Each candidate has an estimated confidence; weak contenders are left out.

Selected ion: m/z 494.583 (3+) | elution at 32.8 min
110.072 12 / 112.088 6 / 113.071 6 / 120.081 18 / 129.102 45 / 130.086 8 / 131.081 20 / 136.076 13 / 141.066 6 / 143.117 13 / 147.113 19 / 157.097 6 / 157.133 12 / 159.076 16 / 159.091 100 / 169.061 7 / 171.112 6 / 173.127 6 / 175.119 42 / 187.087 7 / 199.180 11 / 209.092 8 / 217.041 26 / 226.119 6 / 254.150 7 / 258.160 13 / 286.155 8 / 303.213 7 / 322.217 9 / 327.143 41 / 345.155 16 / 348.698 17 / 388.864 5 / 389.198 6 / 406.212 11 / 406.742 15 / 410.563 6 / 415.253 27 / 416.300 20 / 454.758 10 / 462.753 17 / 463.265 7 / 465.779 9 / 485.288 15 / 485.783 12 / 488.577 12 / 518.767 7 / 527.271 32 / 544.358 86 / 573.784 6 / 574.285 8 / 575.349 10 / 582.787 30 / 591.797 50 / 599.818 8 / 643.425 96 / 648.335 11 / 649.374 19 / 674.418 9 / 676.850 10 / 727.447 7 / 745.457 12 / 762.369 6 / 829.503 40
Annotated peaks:
  175.119 y1
  348.698 y5(2+)
  406.212 y6(2+)
  462.753 y7(2+)
  527.271 y8(2+)
  591.797 y9(2+)
  648.335 y10(2+)
  676.850 y11(2+)
  286.155 y2-H2O
  518.767 y8-NH3(2+)
  582.787 y9-H2O(2+)
  169.061 b2-H2O
  159.076 a2
  488.577 precursor-H2O(3+)
  110.072 immonium H
  112.088 immonium R-NH3
Matches:
  EGIEEIDRHVER	very high, 99%
Elemental formula: C61H100N20O23
Backbone bonds with an ion: 8 of 11
Protein match: Pre-mRNA-splicing factor 38B (Prpf38b, Q80SY5)
Location: 247-258
Neutral mass: 1480.727 Da
Likely also present: GTWVQLKR (2+, m/z 494.29): y2 303.213, b3 345.155, y3 416.300, y4 544.358, y5 643.425, y6 829.503

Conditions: The sample is from Mus musculus. Digestion was done with trypsin. MS2 spectra: HCD, acquired on Q Exactive HF-X.